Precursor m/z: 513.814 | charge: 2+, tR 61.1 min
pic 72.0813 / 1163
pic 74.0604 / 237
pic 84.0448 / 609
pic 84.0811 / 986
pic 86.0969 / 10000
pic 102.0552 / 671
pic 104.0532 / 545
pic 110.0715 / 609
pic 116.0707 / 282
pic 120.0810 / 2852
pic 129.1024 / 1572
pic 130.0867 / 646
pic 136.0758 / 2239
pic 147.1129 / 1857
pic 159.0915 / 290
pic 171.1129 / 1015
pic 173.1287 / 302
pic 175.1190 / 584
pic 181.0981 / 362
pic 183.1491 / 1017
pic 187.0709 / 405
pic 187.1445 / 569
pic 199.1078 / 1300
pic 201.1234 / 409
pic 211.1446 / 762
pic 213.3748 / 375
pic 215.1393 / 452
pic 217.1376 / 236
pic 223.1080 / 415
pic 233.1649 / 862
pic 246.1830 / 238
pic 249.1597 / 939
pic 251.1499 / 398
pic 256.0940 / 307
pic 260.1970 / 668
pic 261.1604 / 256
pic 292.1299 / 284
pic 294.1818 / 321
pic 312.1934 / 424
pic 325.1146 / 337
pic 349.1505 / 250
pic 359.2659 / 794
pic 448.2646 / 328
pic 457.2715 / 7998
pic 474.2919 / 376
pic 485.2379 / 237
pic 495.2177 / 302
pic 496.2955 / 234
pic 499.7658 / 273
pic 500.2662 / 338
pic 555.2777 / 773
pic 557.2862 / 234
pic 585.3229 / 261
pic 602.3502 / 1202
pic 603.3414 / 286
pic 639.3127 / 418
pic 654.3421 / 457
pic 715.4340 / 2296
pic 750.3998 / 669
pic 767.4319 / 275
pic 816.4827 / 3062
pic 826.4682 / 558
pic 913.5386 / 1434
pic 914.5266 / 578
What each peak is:
86.0969	immonium L/I
457.2715	y8^2+
816.4827	y7
715.4340	y6
147.1129	y1
129.1024	y1-H2O
913.5386	y8
199.1078	int(PT)
602.3502	y5
72.0813	immonium V
183.1491	a2
171.1129	int(PT-CO)
84.0811	immonium K-NH3
359.2659	y3
555.2777	int(PTLQD)
211.1446	b2
750.3998	b7-NH3
260.1970	y2
130.0867	y1-NH3
84.0448	immonium Q-NH3
187.1445	int(TL-CO)
654.3421	int(PTLQDV)
215.1393	int(TL)
312.1934	b3
474.2919	y4
181.0981	int(PT-H2O)
448.2646	y8-H2O^2+
294.1818	b3-H2O
767.4319	b7
585.3229	y5-NH3
74.0604	immonium T
Putative peptide: IPTLQDVLK (very high, 99%)
Elemental formula: C47H83N11O14 | Monoisotopic mass: 1025.6121 Da | Share of listed intensity explained: 71% | Bonds covered: 8 of 8 | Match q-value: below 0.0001 | Precursor neutral mass: 1025.613 Da | Order not shown by the fragments: none

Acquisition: organism=Maribacter sp. MAR_2009_72. Digest: trypsin. The instrument was Q Exactive HF, and the fragmentation method was HCD.